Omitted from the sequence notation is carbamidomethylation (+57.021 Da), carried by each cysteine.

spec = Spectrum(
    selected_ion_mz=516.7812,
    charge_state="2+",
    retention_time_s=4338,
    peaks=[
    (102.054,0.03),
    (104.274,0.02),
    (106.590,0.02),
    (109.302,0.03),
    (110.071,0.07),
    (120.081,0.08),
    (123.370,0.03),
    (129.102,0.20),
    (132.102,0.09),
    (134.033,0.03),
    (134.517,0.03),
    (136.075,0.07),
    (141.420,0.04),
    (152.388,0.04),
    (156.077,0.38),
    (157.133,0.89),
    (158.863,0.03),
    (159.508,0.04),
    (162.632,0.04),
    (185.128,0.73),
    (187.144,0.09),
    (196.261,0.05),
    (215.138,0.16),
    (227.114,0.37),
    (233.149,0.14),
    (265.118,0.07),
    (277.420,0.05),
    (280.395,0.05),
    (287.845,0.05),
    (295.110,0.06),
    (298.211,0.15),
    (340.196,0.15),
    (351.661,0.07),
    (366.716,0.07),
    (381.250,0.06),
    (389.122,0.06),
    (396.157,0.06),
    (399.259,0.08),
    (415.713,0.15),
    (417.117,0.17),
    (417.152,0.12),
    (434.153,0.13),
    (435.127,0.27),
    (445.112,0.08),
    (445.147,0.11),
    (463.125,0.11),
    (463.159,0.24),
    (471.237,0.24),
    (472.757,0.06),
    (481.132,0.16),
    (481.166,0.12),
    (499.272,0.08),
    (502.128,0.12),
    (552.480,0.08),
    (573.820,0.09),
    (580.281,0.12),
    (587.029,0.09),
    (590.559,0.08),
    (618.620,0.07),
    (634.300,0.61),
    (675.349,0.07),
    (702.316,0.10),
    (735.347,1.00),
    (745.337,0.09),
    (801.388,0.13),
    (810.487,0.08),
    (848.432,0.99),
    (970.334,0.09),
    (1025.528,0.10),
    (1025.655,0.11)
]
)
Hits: {"ALLTYMIAH": "almost certain, 99%"}
Chemical formula: C48H77N11O12S
Calculated mass: 1031.5474 Da
Mass error: +0.4 ppm
Explained intensity: 60%
Protein match: Thymidylate synthase (TYMS, P04818)
Species: Homo sapiens
Precursor neutral mass: 1031.548 Da
Interpreted peaks: 735.35 [y6], 848.43 [y7], 157.13 [a2], 185.13 [b2], 634.30 [y5], 156.08 [y1], 227.11 [y2], 471.24 [y4], 215.14 [LT internal], 415.71 [y7-H2O^2], 340.20 [y3], 298.21 [b3], 187.14 [LT-CO internal], 399.26 [b4], 265.12 [TY internal], 675.35 [b6-H2O], 110.07 [imm H], 136.08 [imm Y], 396.16 [TYM internal], 295.11 [YM internal], 381.25 [b4-H2O]

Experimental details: The origin of the sample is Homo sapiens. Sample conditions: strain: Jurkat; material: cells; health: T-cell acute lymphoblastic leukemia; treatment: lysis with sodium deoxycholate; dose: 0.25% (w/v); extract: HLA class I immunoprecipitation (W6/32); fraction: pooled odd fractions. These peptides were analyzed without prior protease digestion. Which instrument? Orbitrap Fusion Lumos.